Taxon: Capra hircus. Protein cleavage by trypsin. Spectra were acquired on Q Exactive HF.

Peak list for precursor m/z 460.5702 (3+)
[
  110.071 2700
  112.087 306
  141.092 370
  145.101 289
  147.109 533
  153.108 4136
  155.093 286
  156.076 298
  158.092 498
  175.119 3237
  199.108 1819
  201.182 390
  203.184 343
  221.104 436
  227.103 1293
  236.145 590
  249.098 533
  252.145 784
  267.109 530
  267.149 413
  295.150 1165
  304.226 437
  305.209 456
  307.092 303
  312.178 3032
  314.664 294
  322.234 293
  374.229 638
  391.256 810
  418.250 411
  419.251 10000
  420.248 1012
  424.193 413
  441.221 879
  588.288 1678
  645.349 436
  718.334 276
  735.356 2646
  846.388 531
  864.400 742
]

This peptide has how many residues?
Residue count: 8.

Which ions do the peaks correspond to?
110.071 imm(H) | 112.087 imm(R-NH3) | 158.092 y1-NH3 | 175.119 y1 | 199.108 int(PE-CO) | 227.103 int(PE) | 249.098 int(EH-H2O) | 267.109 int(EH) | 295.150 y2-NH3 | 312.178 y2 | 391.256 a1 | 419.251 b1 | 424.193 y3-NH3 | 441.221 y3 | 588.288 y4 | 645.349 b3 | 718.334 y5-NH3 | 735.356 y5 | 846.388 y6-H2O | 864.400 y6

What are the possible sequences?
[+304.2054]-NPEFFEHR
Confidence: high

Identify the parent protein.
Bifunctional 3'-phosphoadenosine 5'-phosphosulfate synthase 1 (PAPSS1, A0A452DV72), residues 340 to 347 (not unique: other genes encoding it, 1).

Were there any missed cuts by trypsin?
Zero.

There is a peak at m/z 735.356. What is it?
m/z 735.356: y5, the last 5 residues (FFEHR), charge 1+.